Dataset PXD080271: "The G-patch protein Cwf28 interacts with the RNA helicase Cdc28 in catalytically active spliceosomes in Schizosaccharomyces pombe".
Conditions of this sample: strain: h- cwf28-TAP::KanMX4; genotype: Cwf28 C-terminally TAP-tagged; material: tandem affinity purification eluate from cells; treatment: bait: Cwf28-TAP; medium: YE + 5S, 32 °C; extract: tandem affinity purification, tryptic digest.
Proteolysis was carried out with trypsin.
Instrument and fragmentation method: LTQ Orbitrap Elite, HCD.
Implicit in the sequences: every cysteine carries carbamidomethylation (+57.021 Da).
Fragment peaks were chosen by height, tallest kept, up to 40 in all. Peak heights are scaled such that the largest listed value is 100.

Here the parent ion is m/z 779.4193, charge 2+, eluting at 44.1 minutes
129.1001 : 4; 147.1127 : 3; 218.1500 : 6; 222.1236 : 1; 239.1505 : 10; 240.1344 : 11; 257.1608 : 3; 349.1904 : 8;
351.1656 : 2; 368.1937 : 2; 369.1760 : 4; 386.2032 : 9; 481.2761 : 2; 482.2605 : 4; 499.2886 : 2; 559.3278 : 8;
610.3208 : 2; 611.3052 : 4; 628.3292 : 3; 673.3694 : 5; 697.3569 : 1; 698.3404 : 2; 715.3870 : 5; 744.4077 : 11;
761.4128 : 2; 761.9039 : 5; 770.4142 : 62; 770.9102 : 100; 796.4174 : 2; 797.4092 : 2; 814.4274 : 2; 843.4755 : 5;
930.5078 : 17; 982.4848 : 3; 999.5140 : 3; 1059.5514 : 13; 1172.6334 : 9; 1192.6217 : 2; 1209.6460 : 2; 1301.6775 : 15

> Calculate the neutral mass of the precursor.
Subtract 1.00728 from the m/z and multiply the result by 2: 1556.824 Da.

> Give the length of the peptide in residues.
Peptide length = 14 residues.

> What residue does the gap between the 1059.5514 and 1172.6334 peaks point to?
The spacing of 113.0820 matches leucine or isoleucine (L/I), whose residue mass is 113.0841.

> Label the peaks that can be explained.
{"y1": 147.1127, "y2": 218.1500, "y3": 349.1904, "y5": 559.3278, "y6": 673.3694, "y7": 744.4077, "y8": 843.4755, "y9": 930.5078, "y10": 1059.5514, "y11": 1172.6334, "y12": 1301.6775, "y13++": 715.3870, "b2": 257.1608, "b3": 386.2032, "b4": 499.2886, "b5": 628.3292, "b7": 814.4274, "b9": 999.5140, "b11": 1209.6460, "b2-H2O": 239.1505, "b2-NH3": 240.1344, "b3-H2O": 368.1937, "b3-NH3": 369.1760, "b4-H2O": 481.2761, "b4-NH3": 482.2605, "b5-H2O": 610.3208, "b5-NH3": 611.3052, "b6-H2O": 697.3569, "b6-NH3": 698.3404, "b7-H2O": 796.4174, "b7-NH3": 797.4092, "b9-NH3": 982.4848, "b11-NH3": 1192.6217, "precursor-H2O++": 770.4142, "precursor-NH3++": 770.9102}

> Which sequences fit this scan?
QKELESVANPIMAK
Confidence: 99%